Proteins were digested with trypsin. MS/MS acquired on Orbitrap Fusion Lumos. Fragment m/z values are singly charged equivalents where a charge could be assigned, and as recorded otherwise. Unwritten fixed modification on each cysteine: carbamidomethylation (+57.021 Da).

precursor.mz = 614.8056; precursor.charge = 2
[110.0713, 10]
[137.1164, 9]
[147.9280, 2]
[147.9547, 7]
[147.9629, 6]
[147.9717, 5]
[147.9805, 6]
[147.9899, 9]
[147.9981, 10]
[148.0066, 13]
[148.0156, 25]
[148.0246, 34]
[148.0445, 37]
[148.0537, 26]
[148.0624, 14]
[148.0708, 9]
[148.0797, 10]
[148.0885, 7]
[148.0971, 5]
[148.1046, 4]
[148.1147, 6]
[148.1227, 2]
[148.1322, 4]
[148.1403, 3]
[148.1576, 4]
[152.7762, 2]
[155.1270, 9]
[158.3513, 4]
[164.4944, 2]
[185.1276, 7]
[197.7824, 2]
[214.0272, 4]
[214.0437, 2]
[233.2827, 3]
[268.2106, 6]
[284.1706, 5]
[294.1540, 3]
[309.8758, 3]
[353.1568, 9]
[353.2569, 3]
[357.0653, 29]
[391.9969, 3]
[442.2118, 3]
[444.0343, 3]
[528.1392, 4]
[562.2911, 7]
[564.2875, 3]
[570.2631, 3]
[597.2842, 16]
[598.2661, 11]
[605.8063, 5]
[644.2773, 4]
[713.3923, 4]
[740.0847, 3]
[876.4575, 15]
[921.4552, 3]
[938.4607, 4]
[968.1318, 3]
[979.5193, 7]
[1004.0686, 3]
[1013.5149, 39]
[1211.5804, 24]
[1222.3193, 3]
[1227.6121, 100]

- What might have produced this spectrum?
  TNHYQTTVEK(+8)
Conf.: 99%

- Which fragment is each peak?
  - Imm-H, 110.07
- y1-H2O, 137.12
- y1, 155.13
- y2, 284.17
- b3, 353.16
- y9²⁺, 564.29
- parent-H2O²⁺, 605.81
- b5, 644.28
- y6, 713.39
- y7, 876.46
- y8, 1013.51

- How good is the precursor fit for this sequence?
  The deviation from the calculated m/z of 614.8060 is -0.7 ppm.

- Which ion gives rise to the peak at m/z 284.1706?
  Peak m/z 284.1706 -> y2: the last 2 residues (EK), charge 1+.

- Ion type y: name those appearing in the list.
  y1, y2, y6, y7, y8 and y9.